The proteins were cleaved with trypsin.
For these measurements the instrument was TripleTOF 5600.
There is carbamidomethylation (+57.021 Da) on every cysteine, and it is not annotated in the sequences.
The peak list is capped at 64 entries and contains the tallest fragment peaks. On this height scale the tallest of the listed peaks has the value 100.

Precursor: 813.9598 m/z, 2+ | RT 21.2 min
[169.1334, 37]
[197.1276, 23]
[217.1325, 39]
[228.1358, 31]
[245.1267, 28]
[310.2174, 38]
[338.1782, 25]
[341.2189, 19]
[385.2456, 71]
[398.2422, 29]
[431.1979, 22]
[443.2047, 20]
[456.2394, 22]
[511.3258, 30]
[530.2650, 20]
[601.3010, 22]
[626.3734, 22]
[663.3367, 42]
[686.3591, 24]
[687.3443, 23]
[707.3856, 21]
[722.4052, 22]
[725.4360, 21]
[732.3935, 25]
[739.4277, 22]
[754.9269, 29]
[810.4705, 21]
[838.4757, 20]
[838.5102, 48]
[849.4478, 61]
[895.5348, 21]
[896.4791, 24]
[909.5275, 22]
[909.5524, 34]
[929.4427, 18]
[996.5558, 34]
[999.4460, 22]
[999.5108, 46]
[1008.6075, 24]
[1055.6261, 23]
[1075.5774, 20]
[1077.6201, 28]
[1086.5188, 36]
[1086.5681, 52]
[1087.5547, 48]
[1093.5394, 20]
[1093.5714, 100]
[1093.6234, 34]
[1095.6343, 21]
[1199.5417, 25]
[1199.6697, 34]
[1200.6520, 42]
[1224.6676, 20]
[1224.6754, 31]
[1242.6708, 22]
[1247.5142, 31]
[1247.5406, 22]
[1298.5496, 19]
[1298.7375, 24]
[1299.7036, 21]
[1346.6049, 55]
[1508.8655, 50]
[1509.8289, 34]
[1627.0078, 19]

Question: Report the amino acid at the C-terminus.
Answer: Glycine, i.e. G.

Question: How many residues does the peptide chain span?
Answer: A total of 16 residues.

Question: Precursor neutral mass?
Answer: Subtract 1.00728 from the m/z and multiply the result by 2: 1625.905 Da.

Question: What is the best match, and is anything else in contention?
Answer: IAVNILDVAVSM[Oxidation]PVIG
Estimated confidence: near certain

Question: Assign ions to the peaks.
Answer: y4 385.2456, b4 398.2422, b5 511.3258, b7 739.4277, b8 838.5102, b9 909.5524, b10 1008.6075, b11 1095.6343, b12 1242.6708, y6-H2O 601.3010, b7-NH3 722.4052, b11-H2O 1077.6201, b12-H2O 1224.6676, int NIL 341.2189, int VSM[Oxidation]P 431.1979

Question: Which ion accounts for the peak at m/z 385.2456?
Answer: It is y4 at m/z 385.2456: the last 4 residues (PVIG), charge 1+.

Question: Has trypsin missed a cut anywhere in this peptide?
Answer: The peptide contains none.

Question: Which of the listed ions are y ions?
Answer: y4.

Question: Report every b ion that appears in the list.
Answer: b4, b5, b7, b8, b9, b10, b11 and b12.